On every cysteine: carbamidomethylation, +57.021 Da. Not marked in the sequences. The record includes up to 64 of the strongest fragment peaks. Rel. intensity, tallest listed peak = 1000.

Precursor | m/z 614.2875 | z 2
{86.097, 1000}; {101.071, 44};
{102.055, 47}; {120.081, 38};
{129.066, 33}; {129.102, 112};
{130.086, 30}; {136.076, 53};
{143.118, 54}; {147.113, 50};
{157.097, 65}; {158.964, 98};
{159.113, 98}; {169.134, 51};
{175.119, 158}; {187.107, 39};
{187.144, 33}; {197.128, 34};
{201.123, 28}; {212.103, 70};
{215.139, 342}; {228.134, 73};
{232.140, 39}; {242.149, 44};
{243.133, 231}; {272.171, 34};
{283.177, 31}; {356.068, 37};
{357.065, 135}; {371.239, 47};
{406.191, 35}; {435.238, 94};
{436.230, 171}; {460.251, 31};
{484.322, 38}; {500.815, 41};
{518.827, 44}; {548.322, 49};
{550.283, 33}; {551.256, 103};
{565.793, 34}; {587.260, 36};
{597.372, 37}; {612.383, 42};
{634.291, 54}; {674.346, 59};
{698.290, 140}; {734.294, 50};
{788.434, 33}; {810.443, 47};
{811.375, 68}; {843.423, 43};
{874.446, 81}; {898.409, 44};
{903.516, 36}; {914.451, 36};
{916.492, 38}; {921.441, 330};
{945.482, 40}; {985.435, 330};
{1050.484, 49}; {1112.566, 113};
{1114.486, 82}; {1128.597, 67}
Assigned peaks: 86.097 (imm(L/I)), 102.055 (imm(E)), 120.081 (imm(F)), 175.119 (y1), 201.123 (int SL), 215.139 (a2), 232.140 (y2), 243.133 (b2), 406.191 (y7 2+), 436.230 (y4), 551.256 (y5), 634.291 (y6-CH4SO), 698.290 (y6), 811.375 (y7), 898.409 (y8), 921.441 (y9-CH4SO), 985.435 (y9), 1050.484 (y10-CH4SO), 1114.486 (y10)
What it could be: {"IESSLM[Oxidation]DGFGR": "99%"}
Molecular formula: C51H82N14O19S
Monoisotopic mass: 1226.5601 Da
Precursor error: +0.3 ppm
Share of listed intensity explained: 58%
Cleavages seen: 9 of 10
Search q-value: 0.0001
Protein's organism: Candidatus Nitrosocaldus
Stretches of unproven order: G8-F9

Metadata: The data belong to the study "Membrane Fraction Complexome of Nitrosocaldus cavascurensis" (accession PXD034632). The specimen is from Candidatus Nitrosocaldus cavascurensis. Recorded for this sample: material: cell membrane fraction; medium: freshwater medium with 1 mM ammonium chloride and 1 mM pyruvate; setting: bioreactor batch culture at 68 °C, pH 7.0; extract: n-dodecyl-beta-D-maltoside solubilized membrane proteins, blue-native PAGE gel bands. The digestion used trypsin. Spectrometer: Q Exactive HF. Peaks come from MaxQuant's processed lists, in which most multiply charged fragments are given as 1+.